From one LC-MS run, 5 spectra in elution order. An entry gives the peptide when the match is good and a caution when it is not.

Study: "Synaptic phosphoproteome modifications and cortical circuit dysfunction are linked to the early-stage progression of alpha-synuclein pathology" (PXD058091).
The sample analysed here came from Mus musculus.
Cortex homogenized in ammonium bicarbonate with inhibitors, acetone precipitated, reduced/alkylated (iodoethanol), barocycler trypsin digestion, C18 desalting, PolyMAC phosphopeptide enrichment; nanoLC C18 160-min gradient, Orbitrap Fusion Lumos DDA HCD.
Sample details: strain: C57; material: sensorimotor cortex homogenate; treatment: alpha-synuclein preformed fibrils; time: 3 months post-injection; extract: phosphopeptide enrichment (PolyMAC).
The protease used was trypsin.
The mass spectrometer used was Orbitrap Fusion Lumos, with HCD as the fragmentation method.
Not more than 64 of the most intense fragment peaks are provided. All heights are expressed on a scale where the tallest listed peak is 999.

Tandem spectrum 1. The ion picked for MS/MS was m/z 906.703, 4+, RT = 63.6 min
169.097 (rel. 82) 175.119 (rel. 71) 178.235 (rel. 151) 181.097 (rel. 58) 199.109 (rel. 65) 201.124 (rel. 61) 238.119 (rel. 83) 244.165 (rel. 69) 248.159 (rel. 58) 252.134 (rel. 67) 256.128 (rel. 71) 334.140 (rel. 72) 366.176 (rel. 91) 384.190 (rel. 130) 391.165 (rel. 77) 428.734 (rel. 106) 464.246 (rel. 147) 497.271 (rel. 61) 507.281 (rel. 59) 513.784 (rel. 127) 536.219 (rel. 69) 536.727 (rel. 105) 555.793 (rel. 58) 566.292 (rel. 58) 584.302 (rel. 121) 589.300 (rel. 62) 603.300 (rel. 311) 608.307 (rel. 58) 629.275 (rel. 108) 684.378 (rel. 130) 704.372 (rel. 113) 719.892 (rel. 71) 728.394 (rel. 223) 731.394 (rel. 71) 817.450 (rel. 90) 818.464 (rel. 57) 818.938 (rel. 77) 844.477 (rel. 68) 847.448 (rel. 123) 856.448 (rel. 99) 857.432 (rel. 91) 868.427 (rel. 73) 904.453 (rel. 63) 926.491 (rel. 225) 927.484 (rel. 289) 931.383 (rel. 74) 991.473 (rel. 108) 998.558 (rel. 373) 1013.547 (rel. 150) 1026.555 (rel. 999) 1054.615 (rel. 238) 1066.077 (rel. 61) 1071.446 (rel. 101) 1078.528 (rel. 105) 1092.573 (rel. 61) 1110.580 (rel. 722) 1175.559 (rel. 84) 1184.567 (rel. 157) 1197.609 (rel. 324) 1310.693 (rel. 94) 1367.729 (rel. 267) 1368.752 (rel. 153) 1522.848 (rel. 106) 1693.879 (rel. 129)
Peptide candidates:
1) RHSGTS(+79.97)PQASPALLTEEGSPTAPTDPILKPEETK picked at isotope +1 (weak, 60%)
2) RHS(+79.97)GTSPQASPALLTEEGSPTAPTDPILKPEETK picked at isotope +1 (very weak, 15%)
3) RHSGT(+79.97)SPQASPALLTEEGSPTAPTDPILKPEETK picked at isotope +1 (very weak, 10%)
Protein match: Serine/threonine-protein kinase LMTK2 (Lmtk2, Q3TYD6) | Observed mass: 3622.783 Da (M+1 peak)
Fragment annotation (top candidate):
169.097 (rel. 82)(?) 175.119 (rel. 71)(?) 178.235 (rel. 151)(?) 181.097 (rel. 58)(?) 199.109 (rel. 65)(?) 201.124 (rel. 61)(?) 238.119 (rel. 83)(int. ASP-H2O) 244.165 (rel. 69)(?) 248.159 (rel. 58)(y_2) 252.134 (rel. 67)(?) 256.128 (rel. 71)(int. ASP) 334.140 (rel. 72)(?) 366.176 (rel. 91)(?) 384.190 (rel. 130)(int. PQAS) 391.165 (rel. 77)(?) 428.734 (rel. 106)(?) 464.246 (rel. 147)(?) 497.271 (rel. 61)(?) 507.281 (rel. 59)(?) 513.784 (rel. 127)(?) 536.219 (rel. 69)(b_10-H2O^2) 536.727 (rel. 105)(?) 555.793 (rel. 58)(?) 566.292 (rel. 58)(?) 584.302 (rel. 121)(?) 589.300 (rel. 62)(?) 603.300 (rel. 311)(y_5) 608.307 (rel. 58)(?) 629.275 (rel. 108)(b_12^2) 684.378 (rel. 130)(y_12^2) 704.372 (rel. 113)(?) 719.892 (rel. 71)(y_13^2) 728.394 (rel. 223)(?) 731.394 (rel. 71)(y_6) 817.450 (rel. 90)(?) 818.464 (rel. 57)(?) 818.938 (rel. 77)(y_15^2) 844.477 (rel. 68)(y_7) 847.448 (rel. 123)(?) 856.448 (rel. 99)(?) 857.432 (rel. 91)(?) 868.427 (rel. 73)(?) 904.453 (rel. 63)(b_9-H3PO4) 926.491 (rel. 225)(?) 927.484 (rel. 289)(?) 931.383 (rel. 74)(b_8) 991.473 (rel. 108)(b_10-H3PO4) 998.558 (rel. 373)(?) 1013.547 (rel. 150)(?) 1026.555 (rel. 999)(?) 1054.615 (rel. 238)(y_9) 1066.077 (rel. 61)(?) 1071.446 (rel. 101)(b_10-H2O) 1078.528 (rel. 105)(?) 1092.573 (rel. 61)(?) 1110.580 (rel. 722)(?) 1175.559 (rel. 84)(?) 1184.567 (rel. 157)(?) 1197.609 (rel. 324)(?) 1310.693 (rel. 94)(?) 1367.729 (rel. 267)(y_12) 1368.752 (rel. 153)(?) 1522.848 (rel. 106)(?) 1693.879 (rel. 129)(?)

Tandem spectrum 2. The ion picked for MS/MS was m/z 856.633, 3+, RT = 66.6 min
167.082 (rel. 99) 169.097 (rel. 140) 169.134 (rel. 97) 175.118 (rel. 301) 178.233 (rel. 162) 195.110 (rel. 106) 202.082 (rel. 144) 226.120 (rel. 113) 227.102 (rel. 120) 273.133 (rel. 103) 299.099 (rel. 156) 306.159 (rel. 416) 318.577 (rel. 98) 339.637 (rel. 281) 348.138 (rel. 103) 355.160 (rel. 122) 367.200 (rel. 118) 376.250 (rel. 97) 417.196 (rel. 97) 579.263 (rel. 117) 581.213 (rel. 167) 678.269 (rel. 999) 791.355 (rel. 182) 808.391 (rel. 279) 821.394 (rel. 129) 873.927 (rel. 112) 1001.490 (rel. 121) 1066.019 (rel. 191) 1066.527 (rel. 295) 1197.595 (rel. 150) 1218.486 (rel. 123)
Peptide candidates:
1) SNS(+79.97)SYLGSDEMGS(+79.97)GDELPC(+57.02)DMR picked at isotope +1 (very weak, 25%)
2) SNSS(+79.97)YLGSDEMGS(+79.97)GDELPC(+57.02)DMR picked at isotope +1 (very weak, 25%)
3) SNSSYLGS(+79.97)DEMGS(+79.97)GDELPC(+57.02)DMR picked at isotope +1 (very weak, 20%)
4) SNSSY(+79.97)LGSDEMGS(+79.97)GDELPC(+57.02)DMR picked at isotope +1 (very weak, 10%)
Observed mass: 2566.877 Da (M+1 peak)
Fragment annotation (top candidate):
167.082 (rel. 99)(?) 169.097 (rel. 140)(?) 169.134 (rel. 97)(?) 175.118 (rel. 301)(y_1) 178.233 (rel. 162)(?) 195.110 (rel. 106)(?) 202.082 (rel. 144)(b_2) 226.120 (rel. 113)(?) 227.102 (rel. 120)(?) 273.133 (rel. 103)(?) 299.099 (rel. 156)(?) 306.159 (rel. 416)(y_2) 318.577 (rel. 98)(?) 339.637 (rel. 281)(y_5^2) 348.138 (rel. 103)(?) 355.160 (rel. 122)(?) 367.200 (rel. 118)(?) 376.250 (rel. 97)(?) 417.196 (rel. 97)(?) 579.263 (rel. 117)(?) 581.213 (rel. 167)(y_4) 678.269 (rel. 999)(y_5) 791.355 (rel. 182)(y_6) 808.391 (rel. 279)(?) 821.394 (rel. 129)(?) 873.927 (rel. 112)(?) 1001.490 (rel. 121)(?) 1066.019 (rel. 191)(?) 1066.527 (rel. 295)(?) 1197.595 (rel. 150)(?) 1218.486 (rel. 123)(y_11-H3PO4)

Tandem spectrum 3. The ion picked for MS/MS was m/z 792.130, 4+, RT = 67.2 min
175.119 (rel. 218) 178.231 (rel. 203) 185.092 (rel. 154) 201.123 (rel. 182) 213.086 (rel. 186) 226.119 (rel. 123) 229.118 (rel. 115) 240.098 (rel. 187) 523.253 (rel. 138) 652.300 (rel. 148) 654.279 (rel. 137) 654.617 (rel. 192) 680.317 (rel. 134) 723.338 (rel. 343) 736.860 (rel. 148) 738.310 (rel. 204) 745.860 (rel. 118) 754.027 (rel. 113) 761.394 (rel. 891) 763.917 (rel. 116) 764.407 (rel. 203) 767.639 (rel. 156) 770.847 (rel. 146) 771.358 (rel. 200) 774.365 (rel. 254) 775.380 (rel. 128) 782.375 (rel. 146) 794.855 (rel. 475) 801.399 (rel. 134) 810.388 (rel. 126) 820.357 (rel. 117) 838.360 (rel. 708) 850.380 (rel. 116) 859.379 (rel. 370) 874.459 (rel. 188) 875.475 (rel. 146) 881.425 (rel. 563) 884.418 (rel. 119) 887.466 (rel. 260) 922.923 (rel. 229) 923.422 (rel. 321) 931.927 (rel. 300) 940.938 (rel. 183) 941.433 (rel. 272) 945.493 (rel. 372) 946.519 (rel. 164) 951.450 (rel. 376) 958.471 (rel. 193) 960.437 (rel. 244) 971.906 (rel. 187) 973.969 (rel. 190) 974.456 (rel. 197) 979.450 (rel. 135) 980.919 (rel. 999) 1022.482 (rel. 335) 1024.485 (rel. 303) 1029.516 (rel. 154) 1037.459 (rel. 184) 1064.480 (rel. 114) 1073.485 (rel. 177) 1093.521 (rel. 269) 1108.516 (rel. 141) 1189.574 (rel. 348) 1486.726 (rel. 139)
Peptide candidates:
1) SPRPQSFC(+57.02)HSSSIS(+79.97)PQDKLALPGFSTPR picked at isotope +1 (very weak, 35%)
2) SPRPQSFC(+57.02)HSSS(+79.97)ISPQDKLALPGFSTPR picked at isotope +1 (very weak, 5%)
3) SPRPQSFC(+57.02)HSS(+79.97)SISPQDKLALPGFSTPR picked at isotope +1 (very weak, 5%)
4) SPRPQSFC(+57.02)HS(+79.97)SSISPQDKLALPGFSTPR picked at isotope +1 (very weak, 5%)
Observed mass: 3164.491 Da (M+1 peak)
Fragment annotation (top candidate):
175.119 (rel. 218)(y_1) 178.231 (rel. 203)(?) 185.092 (rel. 154)(b_2) 201.123 (rel. 182)(?) 213.086 (rel. 186)(?) 226.119 (rel. 123)(?) 229.118 (rel. 115)(?) 240.098 (rel. 187)(?) 523.253 (rel. 138)(?) 652.300 (rel. 148)(?) 654.279 (rel. 137)(?) 654.617 (rel. 192)(?) 680.317 (rel. 134)(?) 723.338 (rel. 343)(?) 736.860 (rel. 148)(?) 738.310 (rel. 204)(?) 745.860 (rel. 118)(y_26^4) 754.027 (rel. 113)(?) 761.394 (rel. 891)(y_7) 763.917 (rel. 116)(y_14^2) 764.407 (rel. 203)(?) 767.639 (rel. 156)(?) 770.847 (rel. 146)(b_14-H3PO4^2) 771.358 (rel. 200)(?) 774.365 (rel. 254)(?) 775.380 (rel. 128)(?) 782.375 (rel. 146)(?) 794.855 (rel. 475)(?) 801.399 (rel. 134)(?) 810.388 (rel. 126)(?) 820.357 (rel. 117)(?) 838.360 (rel. 708)(?) 850.380 (rel. 116)(?) 859.379 (rel. 370)(?) 874.459 (rel. 188)(?) 875.475 (rel. 146)(?) 881.425 (rel. 563)(?) 884.418 (rel. 119)(?) 887.466 (rel. 260)(?) 922.923 (rel. 229)(?) 923.422 (rel. 321)(?) 931.927 (rel. 300)(?) 940.938 (rel. 183)(?) 941.433 (rel. 272)(?) 945.493 (rel. 372)(?) 946.519 (rel. 164)(?) 951.450 (rel. 376)(?) 958.471 (rel. 193)(?) 960.437 (rel. 244)(b_8) 971.906 (rel. 187)(?) 973.969 (rel. 190)(?) 974.456 (rel. 197)(?) 979.450 (rel. 135)(?) 980.919 (rel. 999)(?) 1022.482 (rel. 335)(?) 1024.485 (rel. 303)(?) 1029.516 (rel. 154)(?) 1037.459 (rel. 184)(?) 1064.480 (rel. 114)(?) 1073.485 (rel. 177)(?) 1093.521 (rel. 269)(?) 1108.516 (rel. 141)(?) 1189.574 (rel. 348)(?) 1486.726 (rel. 139)(?)

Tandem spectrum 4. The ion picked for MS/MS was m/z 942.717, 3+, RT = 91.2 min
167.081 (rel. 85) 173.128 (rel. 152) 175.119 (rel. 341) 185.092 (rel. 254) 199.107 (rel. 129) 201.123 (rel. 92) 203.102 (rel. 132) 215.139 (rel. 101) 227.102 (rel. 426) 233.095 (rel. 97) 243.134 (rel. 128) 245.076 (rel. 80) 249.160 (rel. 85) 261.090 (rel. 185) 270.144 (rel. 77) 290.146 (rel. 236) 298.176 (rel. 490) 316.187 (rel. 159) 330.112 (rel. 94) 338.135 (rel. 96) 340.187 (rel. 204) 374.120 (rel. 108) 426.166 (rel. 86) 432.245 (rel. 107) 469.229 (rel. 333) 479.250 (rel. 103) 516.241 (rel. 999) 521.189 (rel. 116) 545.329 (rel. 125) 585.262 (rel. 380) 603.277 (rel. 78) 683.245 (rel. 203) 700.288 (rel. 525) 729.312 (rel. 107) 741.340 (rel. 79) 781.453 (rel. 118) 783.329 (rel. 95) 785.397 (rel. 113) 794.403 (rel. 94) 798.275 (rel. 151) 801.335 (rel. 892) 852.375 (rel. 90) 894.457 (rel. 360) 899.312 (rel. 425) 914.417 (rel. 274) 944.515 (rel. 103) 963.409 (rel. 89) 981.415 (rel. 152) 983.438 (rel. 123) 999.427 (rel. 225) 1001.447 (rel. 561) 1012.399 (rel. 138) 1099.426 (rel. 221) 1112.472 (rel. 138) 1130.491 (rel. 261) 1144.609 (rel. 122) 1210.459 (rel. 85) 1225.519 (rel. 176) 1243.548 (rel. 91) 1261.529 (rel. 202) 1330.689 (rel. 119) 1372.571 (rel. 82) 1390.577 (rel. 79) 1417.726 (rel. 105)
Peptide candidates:
1) TTLYFDEEPELEMESLTDS(+79.97)PEDR (strong, 90%)
Theoretical neutral mass: 2825.1514 Da | Backbone bonds with an ion: 14 of 22 | Protein match: Protein piccolo (Pclo, Q9QYX7) | Observed mass: 2825.129 Da
Fragment annotation:
167.081 (rel. 85)(?) 173.128 (rel. 152)(int. SL-CO) 175.119 (rel. 341)(y_1) 185.092 (rel. 254)(b_2-H2O) 199.107 (rel. 129)(int. EP-CO) 201.123 (rel. 92)(int. SL) 203.102 (rel. 132)(b_2) 215.139 (rel. 101)(int. TL) 227.102 (rel. 426)(int. EP) 233.095 (rel. 97)(int. EM-CO) 243.134 (rel. 128)(int. EL) 245.076 (rel. 80)(int. DE) 249.160 (rel. 85)(?) 261.090 (rel. 185)(int. EM) 270.144 (rel. 77)(?) 290.146 (rel. 236)(y_2) 298.176 (rel. 490)(b_3-H2O) 316.187 (rel. 159)(b_3) 330.112 (rel. 94)(?) 338.135 (rel. 96)(?) 340.187 (rel. 204)(int. PEL) 374.120 (rel. 108)(int. DEE) 426.166 (rel. 86)(int. YFD) 432.245 (rel. 107)(?) 469.229 (rel. 333)(int. EPEL) 479.250 (rel. 103)(b_4) 516.241 (rel. 999)(y_4) 521.189 (rel. 116)(int. FDEE) 545.329 (rel. 125)(?) 585.262 (rel. 380)(y_5-H3PO4) 603.277 (rel. 78)(?) 683.245 (rel. 203)(y_5) 700.288 (rel. 525)(y_6-H3PO4) 729.312 (rel. 107)(int. PELEME) 741.340 (rel. 79)(b_6) 781.453 (rel. 118)(?) 783.329 (rel. 95)(?) 785.397 (rel. 113)(?) 794.403 (rel. 94)(?) 798.275 (rel. 151)(y_6) 801.335 (rel. 892)(?) 852.375 (rel. 90)(b_7-H2O) 894.457 (rel. 360)(?) 899.312 (rel. 425)(y_7) 914.417 (rel. 274)(y_8-H3PO4) 944.515 (rel. 103)(?) 963.409 (rel. 89)(?) 981.415 (rel. 152)(b_8-H2O) 983.438 (rel. 123)(?) 999.427 (rel. 225)(b_8) 1001.447 (rel. 561)(y_9-H3PO4) 1012.399 (rel. 138)(y_8) 1099.426 (rel. 221)(y_9) 1112.472 (rel. 138)(?) 1130.491 (rel. 261)(y_10-H3PO4) 1144.609 (rel. 122)(?) 1210.459 (rel. 85)(y_10-H2O) 1225.519 (rel. 176)(b_10) 1243.548 (rel. 91)(?) 1261.529 (rel. 202)(y_11-H3PO4) 1330.689 (rel. 119)(?) 1372.571 (rel. 82)(?) 1390.577 (rel. 79)(y_12-H3PO4) 1417.726 (rel. 105)(?)

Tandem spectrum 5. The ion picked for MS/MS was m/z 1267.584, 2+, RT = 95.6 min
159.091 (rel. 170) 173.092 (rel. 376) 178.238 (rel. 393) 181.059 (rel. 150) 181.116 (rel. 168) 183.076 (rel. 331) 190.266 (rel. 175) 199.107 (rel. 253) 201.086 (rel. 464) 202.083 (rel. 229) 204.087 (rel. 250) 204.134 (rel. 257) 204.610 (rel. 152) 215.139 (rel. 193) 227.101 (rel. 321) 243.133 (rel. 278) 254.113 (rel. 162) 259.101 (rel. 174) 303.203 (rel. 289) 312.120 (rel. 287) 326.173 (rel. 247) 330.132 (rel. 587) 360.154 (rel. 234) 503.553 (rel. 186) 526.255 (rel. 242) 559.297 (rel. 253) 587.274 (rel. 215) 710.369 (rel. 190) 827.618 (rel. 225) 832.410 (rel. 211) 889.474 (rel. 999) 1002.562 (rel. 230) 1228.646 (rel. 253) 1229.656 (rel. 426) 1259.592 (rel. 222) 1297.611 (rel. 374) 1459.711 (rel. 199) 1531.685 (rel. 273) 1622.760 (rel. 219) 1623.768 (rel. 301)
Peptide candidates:
1) NSGATFTEGSWS(+79.97)PELPFDNIVGK picked at isotope +1 (moderate, 70%)
2) NSGATFTEGS(+79.97)WSPELPFDNIVGK picked at isotope +1 (very weak, 5%)
Observed mass: 2533.153 Da (M+1 peak)
Fragment annotation (top candidate):
159.091 (rel. 170)(imm W) 173.092 (rel. 376)(?) 178.238 (rel. 393)(?) 181.059 (rel. 150)(?) 181.116 (rel. 168)(?) 183.076 (rel. 331)(?) 190.266 (rel. 175)(?) 199.107 (rel. 253)(?) 201.086 (rel. 464)(?) 202.083 (rel. 229)(b_2) 204.087 (rel. 250)(?) 204.134 (rel. 257)(y_2) 204.610 (rel. 152)(?) 215.139 (rel. 193)(?) 227.101 (rel. 321)(?) 243.133 (rel. 278)(?) 254.113 (rel. 162)(?) 259.101 (rel. 174)(b_3) 303.203 (rel. 289)(y_3) 312.120 (rel. 287)(?) 326.173 (rel. 247)(?) 330.132 (rel. 587)(?) 360.154 (rel. 234)(int. PFD) 503.553 (rel. 186)(?) 526.255 (rel. 242)(?) 559.297 (rel. 253)(?) 587.274 (rel. 215)(?) 710.369 (rel. 190)(?) 827.618 (rel. 225)(?) 832.410 (rel. 211)(?) 889.474 (rel. 999)(y_8) 1002.562 (rel. 230)(y_9) 1228.646 (rel. 253)(y_11) 1229.656 (rel. 426)(y_11 M+1) 1259.592 (rel. 222)(?) 1297.611 (rel. 374)(?) 1459.711 (rel. 199)(?) 1531.685 (rel. 273)(?) 1622.760 (rel. 219)(?) 1623.768 (rel. 301)(?)